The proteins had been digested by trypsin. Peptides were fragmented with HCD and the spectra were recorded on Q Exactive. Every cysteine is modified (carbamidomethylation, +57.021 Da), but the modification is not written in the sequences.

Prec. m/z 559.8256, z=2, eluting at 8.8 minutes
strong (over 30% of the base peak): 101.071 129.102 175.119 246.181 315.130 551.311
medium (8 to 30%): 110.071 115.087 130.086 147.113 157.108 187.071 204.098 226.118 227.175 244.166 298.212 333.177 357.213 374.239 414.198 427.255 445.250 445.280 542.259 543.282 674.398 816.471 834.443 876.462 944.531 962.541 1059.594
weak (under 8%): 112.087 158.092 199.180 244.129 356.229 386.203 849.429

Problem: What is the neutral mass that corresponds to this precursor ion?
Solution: A neutral mass of 1117.637 Da follows from (m/z − 1.00728) × 2.

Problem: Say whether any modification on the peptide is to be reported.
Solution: No reportable modification.

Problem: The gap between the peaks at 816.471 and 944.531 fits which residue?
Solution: Between the peaks lies a gap of 128.060, matching glutamine (Q), for which the residue mass is 128.059.

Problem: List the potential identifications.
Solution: RKFIEAAQR
Confidence: 0.99

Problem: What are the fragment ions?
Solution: 175.119 (y1); 445.250 (y4); 834.443 (y7); 962.541 (y8); 674.398 (b5); 816.471 (b7); 944.531 (b8); 157.108 (y1-H2O); 158.092 (y1-NH3); 551.311 (precursor-NH3²⁺); 101.071 (immonium Q); 112.087 (immonium R-NH3)

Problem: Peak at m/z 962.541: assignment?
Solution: Peak at m/z 962.541, assigned y8: the last 8 residues (KFIEAAQR), charge 1+.

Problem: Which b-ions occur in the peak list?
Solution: b5, b7 and b8.

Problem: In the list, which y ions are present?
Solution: y1, y4, y7 and y8.